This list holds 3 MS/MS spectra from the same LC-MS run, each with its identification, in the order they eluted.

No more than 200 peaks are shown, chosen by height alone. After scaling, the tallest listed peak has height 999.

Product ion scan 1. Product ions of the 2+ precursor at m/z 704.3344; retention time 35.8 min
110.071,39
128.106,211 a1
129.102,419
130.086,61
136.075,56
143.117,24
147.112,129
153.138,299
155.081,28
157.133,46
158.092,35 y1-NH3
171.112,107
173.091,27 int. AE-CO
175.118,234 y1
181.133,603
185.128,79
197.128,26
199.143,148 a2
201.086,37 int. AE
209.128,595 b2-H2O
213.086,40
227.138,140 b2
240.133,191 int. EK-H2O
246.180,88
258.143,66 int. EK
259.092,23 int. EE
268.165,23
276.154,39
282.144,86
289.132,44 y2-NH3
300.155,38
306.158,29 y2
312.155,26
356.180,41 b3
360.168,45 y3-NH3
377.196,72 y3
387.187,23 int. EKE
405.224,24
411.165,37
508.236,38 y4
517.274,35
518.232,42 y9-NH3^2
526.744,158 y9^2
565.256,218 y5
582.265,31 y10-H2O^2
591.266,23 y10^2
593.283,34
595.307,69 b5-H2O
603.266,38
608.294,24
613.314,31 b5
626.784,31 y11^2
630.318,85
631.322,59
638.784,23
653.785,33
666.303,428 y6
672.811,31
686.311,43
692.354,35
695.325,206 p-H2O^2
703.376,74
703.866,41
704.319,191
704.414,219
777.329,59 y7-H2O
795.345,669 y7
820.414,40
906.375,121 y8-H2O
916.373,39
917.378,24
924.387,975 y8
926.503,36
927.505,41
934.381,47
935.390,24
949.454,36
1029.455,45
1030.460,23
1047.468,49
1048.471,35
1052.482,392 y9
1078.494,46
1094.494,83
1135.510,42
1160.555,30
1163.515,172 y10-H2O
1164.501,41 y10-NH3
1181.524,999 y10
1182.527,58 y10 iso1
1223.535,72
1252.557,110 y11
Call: [Acetyl]-LAEKEETGMAMR
Confidence: secure
Modifications: acetylation on the N-terminus
Matched intensity: 63%
Bonds covered: 11 of 11
Organism: Homo sapiens
Residues whose order the peaks leave open: none

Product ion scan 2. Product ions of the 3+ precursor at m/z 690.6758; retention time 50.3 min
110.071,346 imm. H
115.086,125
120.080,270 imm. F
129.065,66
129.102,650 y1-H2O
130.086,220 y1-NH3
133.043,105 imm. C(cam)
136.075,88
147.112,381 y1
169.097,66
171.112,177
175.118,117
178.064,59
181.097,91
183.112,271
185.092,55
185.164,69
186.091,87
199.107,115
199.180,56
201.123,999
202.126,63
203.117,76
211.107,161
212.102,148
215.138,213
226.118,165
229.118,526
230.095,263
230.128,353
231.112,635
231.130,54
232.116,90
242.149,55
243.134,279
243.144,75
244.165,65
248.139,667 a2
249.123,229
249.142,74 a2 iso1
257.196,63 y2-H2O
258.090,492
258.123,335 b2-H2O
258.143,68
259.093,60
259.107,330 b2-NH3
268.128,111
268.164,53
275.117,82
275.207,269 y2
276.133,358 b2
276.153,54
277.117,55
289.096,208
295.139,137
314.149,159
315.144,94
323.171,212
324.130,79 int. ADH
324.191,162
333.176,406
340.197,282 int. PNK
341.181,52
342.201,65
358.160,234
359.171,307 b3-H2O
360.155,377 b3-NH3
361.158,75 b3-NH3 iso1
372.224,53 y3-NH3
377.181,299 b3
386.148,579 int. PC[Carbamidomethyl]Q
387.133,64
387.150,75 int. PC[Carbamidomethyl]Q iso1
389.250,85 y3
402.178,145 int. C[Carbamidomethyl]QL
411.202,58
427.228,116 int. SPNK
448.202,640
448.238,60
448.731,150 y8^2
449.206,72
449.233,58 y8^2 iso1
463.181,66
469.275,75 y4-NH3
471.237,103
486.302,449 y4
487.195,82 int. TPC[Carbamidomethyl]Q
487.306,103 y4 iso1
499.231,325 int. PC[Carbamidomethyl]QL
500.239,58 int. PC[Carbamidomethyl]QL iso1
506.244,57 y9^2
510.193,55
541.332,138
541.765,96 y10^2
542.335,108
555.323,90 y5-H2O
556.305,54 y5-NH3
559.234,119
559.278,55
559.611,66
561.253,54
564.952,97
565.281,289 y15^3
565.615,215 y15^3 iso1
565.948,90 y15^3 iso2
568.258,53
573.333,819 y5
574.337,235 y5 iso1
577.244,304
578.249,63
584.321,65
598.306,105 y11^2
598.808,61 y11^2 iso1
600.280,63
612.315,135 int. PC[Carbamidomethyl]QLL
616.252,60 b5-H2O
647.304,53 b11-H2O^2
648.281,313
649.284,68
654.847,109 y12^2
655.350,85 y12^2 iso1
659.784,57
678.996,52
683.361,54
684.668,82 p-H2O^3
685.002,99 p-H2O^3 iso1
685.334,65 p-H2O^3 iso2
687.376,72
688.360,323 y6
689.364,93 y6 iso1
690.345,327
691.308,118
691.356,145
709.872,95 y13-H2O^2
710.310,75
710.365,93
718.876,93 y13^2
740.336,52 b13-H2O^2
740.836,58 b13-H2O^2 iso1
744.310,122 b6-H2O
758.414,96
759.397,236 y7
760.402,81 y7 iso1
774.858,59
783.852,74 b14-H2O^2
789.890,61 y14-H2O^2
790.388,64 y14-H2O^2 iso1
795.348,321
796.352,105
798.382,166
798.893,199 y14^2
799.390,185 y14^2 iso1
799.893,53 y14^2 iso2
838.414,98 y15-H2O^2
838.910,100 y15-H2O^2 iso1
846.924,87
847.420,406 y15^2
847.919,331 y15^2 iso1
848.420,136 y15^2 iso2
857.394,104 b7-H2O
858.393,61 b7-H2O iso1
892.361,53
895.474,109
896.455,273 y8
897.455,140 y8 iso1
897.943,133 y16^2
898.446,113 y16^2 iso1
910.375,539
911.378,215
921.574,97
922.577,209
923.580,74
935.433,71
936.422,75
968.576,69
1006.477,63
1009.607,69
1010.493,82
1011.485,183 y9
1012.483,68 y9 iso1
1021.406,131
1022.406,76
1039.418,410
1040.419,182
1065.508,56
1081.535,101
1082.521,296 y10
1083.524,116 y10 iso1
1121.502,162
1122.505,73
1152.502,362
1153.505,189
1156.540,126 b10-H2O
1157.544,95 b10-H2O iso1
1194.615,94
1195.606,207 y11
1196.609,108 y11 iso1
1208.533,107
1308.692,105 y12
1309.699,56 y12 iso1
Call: QFTPC[Carbamidomethyl]QLLADHAN[Deamidated]SPNKK
Confidence: secure
Modifications: carbamidomethylation on C5 and deamidation on N13
Matched intensity: 48%
Bonds covered: 16 of 17
Organism: Homo sapiens
Residues whose order the peaks leave open: Q1-F2

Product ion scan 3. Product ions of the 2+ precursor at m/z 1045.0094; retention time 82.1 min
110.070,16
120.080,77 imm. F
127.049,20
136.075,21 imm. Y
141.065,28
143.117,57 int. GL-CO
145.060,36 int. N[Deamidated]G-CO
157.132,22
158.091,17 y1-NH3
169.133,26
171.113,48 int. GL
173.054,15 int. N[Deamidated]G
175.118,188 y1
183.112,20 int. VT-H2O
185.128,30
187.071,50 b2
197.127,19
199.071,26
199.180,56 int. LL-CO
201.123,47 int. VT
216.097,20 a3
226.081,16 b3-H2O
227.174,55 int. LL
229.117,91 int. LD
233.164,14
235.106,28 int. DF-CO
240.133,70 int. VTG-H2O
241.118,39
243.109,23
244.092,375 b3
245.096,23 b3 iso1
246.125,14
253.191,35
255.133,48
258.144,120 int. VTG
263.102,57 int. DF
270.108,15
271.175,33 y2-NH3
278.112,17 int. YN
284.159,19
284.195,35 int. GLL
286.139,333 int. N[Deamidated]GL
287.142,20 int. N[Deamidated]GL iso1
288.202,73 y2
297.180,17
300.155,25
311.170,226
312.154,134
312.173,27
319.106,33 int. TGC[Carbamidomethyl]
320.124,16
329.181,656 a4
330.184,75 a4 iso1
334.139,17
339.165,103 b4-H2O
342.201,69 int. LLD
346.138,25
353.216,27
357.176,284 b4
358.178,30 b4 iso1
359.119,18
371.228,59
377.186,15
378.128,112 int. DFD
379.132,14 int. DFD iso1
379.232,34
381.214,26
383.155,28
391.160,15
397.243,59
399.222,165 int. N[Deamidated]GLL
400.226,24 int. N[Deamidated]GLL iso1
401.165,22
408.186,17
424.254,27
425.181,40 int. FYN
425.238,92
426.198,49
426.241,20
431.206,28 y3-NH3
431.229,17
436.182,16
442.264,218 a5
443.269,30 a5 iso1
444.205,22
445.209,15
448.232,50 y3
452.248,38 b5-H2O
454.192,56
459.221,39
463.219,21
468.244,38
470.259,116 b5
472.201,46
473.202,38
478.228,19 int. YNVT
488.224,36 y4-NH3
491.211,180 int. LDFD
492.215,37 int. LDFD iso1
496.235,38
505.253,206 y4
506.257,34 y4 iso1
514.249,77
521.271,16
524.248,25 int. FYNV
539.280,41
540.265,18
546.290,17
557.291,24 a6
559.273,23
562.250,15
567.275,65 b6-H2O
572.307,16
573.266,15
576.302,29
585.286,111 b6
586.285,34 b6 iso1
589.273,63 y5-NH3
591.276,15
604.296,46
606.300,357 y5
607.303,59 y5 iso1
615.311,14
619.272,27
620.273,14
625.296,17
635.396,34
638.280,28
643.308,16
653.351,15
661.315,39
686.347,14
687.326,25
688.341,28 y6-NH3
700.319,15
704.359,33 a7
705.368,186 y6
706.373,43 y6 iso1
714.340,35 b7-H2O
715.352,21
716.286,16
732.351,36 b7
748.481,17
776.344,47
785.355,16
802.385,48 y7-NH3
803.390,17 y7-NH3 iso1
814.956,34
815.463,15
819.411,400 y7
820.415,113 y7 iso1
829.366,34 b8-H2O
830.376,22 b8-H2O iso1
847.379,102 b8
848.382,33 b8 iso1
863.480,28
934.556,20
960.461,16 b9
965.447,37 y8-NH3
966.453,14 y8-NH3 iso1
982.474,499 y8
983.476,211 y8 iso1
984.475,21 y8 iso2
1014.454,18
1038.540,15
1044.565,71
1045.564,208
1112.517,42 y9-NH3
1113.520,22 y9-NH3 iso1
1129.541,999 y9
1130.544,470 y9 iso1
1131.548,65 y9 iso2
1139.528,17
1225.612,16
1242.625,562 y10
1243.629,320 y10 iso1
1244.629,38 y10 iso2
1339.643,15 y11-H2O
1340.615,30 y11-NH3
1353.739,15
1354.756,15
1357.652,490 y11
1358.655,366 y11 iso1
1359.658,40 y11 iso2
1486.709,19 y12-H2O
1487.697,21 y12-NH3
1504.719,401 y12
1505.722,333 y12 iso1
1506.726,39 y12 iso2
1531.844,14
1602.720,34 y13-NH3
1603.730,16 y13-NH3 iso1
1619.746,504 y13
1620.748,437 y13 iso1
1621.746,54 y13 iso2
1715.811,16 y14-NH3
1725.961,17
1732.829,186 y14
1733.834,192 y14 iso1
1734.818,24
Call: AN[Deamidated]GLLDFDIFYNVTGC[Carbamidomethyl]LR
Confidence: secure
Modifications: deamidation on N2 and carbamidomethylation on C16
Matched intensity: 81%
Bonds covered: 16 of 17
Organism: Homo sapiens
Residues whose order the peaks leave open: A1-N2

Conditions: Sample organism: Homo sapiens. Sample details: clinical group: histologically normal; time: adult; material: heart; extract: SDS-PAGE gel protein fractionation; method: gel fractionation, LTQ Orbitrap Elite; fraction: 09. The digesting enzyme was trypsin. Fragmentation technique: HCD.